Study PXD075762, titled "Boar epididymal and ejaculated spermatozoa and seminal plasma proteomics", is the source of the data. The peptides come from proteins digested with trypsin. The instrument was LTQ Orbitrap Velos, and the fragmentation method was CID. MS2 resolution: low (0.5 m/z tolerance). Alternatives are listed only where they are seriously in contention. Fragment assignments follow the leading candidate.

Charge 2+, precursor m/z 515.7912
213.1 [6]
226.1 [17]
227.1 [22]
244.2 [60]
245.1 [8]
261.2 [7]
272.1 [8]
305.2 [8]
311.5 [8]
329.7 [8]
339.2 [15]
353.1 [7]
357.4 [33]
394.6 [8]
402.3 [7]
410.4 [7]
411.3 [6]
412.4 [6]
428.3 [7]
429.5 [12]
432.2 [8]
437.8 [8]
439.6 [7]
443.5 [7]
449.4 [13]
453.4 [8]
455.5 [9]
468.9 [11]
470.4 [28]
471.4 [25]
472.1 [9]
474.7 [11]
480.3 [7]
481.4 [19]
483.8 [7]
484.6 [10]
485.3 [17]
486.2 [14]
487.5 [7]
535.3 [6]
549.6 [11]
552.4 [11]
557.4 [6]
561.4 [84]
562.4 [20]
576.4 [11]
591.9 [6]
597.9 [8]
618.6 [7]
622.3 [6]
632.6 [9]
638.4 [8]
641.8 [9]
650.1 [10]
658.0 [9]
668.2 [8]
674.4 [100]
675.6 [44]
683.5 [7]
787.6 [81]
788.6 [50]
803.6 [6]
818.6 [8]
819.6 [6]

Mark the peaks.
{"226.1": "b2-H2O", "227.1": "b2-NH3", "244.2": "b2", "339.2": "b3-H2O", "357.4": "b3", "394.6": "y7^2", "453.4": "b4-NH3", "470.4": "b4", "557.4": "b5", "561.4": "y5", "562.4": "y5+i", "674.4": "y6", "675.6": "y6+i", "787.6": "y7", "788.6": "y7+i"}

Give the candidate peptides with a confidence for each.
#1 DQLLSEVVK [almost certain]